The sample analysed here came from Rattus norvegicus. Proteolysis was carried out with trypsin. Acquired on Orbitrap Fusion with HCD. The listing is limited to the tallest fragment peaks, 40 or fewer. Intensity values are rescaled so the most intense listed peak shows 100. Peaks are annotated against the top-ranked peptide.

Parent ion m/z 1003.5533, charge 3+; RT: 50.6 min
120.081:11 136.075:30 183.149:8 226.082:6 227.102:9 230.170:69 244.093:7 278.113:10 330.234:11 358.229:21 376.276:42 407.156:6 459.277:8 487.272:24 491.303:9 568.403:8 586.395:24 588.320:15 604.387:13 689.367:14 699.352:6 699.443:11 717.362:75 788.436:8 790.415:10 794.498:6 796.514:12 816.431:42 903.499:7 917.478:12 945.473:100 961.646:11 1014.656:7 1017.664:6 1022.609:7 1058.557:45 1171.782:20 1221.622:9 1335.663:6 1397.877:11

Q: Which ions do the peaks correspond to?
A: 120.08 imm. F, 136.08 imm. Y, 226.08 NE-H2O internal, 227.10 PE internal, 230.17 tag ion, 244.09 NE internal, 278.11 YN internal, 330.23 a1, 358.23 b1, 376.28 y1, 407.16 YNE internal, 459.28 a2, 487.27 b2, 491.30 y2, 568.40 PIK[+229.1629] internal, 586.40 y6^2, 588.32 b3, 604.39 y3, 689.37 a4, 699.35 b4-H2O, 699.44 y8^2, 717.36 b4, 788.44 a5, 794.50 PEPIK[+229.1629] internal, 796.51 PIK[+229.1629]LD internal, 816.43 b5, 917.48 a6, 945.47 b6, 961.65 y4, 1058.56 b7, 1171.78 y6, 1221.62 b8, 1335.66 b9, 1397.88 y8

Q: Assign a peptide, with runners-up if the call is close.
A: [+229.1629]-QETEVELYNEFPEPIK[+229.1629]LDK[+229.1629]
ID confidence: 99%